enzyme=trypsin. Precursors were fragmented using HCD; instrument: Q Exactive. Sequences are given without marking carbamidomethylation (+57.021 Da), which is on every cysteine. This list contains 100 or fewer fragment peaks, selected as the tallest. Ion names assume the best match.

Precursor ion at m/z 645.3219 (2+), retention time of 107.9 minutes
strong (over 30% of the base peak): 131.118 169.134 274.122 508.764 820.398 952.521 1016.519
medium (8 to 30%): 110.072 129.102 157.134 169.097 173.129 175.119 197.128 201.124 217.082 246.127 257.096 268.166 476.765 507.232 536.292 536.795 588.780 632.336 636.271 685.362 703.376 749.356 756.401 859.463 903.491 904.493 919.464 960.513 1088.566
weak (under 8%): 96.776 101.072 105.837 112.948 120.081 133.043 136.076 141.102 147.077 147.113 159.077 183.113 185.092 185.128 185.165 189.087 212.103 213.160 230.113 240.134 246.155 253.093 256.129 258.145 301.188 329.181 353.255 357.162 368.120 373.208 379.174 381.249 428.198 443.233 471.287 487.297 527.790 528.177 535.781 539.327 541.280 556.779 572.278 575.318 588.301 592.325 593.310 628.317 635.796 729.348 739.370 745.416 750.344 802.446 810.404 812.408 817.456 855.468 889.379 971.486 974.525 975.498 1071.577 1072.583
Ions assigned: 101.072 (imm Q) | 133.043 (imm C(cam)) | 175.119 (y1+) | 246.127 (a2+) | 268.166 (internal PVA) | 274.122 (b2+) | 357.162 (internal CPV) | 379.174 (y3+) | 381.249 (internal PVAI) | 428.198 (internal CPVA) | 443.233 (y4-CH4SO+) | 476.765 (y9-CH4SO++) | 507.232 (y4+) | 508.764 (y9++) | 541.280 (b5+) | 556.779 (y10-CH4SO++) | 572.278 (y5-CH4SO+) | 588.780 (y10++) | 636.271 (y5+) | 685.362 (y6-CH4SO+) | 749.356 (y6+) | 756.401 (y7-CH4SO+) | 820.398 (y7+) | 855.468 (y8-CH4SO+) | 919.464 (y8+) | 952.521 (y9-CH4SO+) | 1016.519 (y9+)
Leading candidate: ICPVAIEQGM[+15.9949]R
Est. probability: 99%
Modified residues: oxidation on M10 | Chemical formula: C53H92N16O17S2 | Theoretical neutral mass: 1288.6268 Da | Matched intensity: 49% | Specificity: one end was not made by the enzyme | Residues the ladder does not order: G9-M10